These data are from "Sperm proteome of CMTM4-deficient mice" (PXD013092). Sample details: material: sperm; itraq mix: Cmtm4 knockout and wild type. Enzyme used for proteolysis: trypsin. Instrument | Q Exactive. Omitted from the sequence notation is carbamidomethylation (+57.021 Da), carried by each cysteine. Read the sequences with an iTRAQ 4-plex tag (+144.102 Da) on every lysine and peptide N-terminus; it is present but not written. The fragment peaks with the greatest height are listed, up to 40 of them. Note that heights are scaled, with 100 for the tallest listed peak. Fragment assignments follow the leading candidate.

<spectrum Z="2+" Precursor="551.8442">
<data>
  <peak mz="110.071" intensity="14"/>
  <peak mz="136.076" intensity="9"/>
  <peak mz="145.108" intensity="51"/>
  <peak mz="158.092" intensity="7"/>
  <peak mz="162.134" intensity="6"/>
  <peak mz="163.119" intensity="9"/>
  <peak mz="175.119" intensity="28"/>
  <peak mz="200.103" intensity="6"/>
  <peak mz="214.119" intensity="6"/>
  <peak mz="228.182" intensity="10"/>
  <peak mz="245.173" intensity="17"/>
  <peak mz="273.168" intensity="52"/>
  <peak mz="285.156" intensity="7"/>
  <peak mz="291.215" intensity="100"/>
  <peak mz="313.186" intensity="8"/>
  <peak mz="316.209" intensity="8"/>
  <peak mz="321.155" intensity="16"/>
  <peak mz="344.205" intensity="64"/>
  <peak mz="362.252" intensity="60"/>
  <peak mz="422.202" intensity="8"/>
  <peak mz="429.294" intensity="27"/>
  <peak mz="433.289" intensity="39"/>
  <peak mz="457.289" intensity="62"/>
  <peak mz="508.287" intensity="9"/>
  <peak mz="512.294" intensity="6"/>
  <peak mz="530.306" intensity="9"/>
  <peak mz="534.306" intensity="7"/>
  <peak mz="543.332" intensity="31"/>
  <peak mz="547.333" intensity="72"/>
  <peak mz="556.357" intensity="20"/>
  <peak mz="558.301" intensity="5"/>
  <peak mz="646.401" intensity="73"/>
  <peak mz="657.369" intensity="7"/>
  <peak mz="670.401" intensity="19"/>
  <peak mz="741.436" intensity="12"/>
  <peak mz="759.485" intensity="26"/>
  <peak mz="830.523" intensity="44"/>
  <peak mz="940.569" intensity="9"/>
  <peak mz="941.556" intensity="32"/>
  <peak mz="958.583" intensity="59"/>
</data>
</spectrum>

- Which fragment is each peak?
  y1 +K 291.215, y2 +A 362.252, y3 +A 433.289, y4 +N 547.333, y5 +V 646.401, y6 +I 759.485, y7 +A 830.523, b1 +Q 273.168, b2 +A 344.205, b3 +I 457.289, b4 +V 556.357, b5 +N 670.401, b6 +A 741.436, y4-NH3 530.306, a1 245.173, a2 316.209, a3 429.294, prec-NH3 2+ 543.332, int. VN 214.119, int. VNA 285.156, whole tag 145.108

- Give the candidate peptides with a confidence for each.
  QAIVNAAK
Assignment confidence: confident, 99%
Alternative assignments: none in contention

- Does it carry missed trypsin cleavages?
  Missed sites: 0.

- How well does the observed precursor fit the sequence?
  Compared with the calculated m/z (551.8448), the error amounts to -1.0 ppm.

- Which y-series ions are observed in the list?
  y1, y2, y3, y4, y5, y6 and y7.

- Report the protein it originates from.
  Copine-3 (Cpne3, Q8BT60), residues 439 to 446.